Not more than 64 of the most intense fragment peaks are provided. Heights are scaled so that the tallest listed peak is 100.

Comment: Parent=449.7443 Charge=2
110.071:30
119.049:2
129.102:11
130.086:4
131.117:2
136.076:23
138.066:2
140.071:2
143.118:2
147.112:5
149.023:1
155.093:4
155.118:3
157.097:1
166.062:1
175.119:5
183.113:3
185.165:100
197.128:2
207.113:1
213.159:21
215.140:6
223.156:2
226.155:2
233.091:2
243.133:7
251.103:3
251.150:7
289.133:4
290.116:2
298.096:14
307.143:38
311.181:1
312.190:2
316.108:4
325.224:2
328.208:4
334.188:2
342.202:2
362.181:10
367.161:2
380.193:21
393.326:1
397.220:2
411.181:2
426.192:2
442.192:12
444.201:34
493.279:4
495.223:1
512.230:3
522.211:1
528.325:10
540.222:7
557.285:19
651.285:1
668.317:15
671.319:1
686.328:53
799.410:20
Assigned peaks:
immonium H	110.071
y1-H2O	129.102
y1-NH3	130.086
y1	147.112
a2	185.165
b2	213.159
int. IE-CO	215.140
int. LH-CO	223.156
int. IE	243.133
int. LH	251.150
y2-H2O	289.133
y2-NH3	290.116
int. HC(cam)	298.096
y2	307.143
b3	342.202
int. ELH-H2O	362.181
int. ELH	380.193
int. LHC(cam)	411.181
y3-H2O	426.192
y3	444.201
int. IELH	493.279
int. ELHC(cam)	540.222
y4	557.285
y5-H2O	668.317
y5	686.328
y6	799.410
Proposed peptide: VIELHC(cam)K - 0.99
Modifications: carbamidomethylation on C6 | Chemical formula: C39H67N11O11S | Share of listed intensity explained: 80% | Cleavages seen: 6 of 6 | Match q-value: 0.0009 | Order not fixed by the main ion series: none

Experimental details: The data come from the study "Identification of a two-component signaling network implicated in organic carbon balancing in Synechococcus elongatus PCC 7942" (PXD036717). Organism of origin: Synechococcus elongatus PCC 7942 = FACHB-805. Sample conditions: strain: PCC 7942; material: cells; genotype: sucrose export strain (CscB-SPS); extract: streptavidin-enriched biotinylated proteins; comparison: ManS-APEX2 bait versus parent strain without fusion. The digest was prepared with trypsin. These spectra were measured on Q Exactive. These are deconvoluted peaks, so an ion of higher charge, the precursor included, can appear at its 1+ m/z.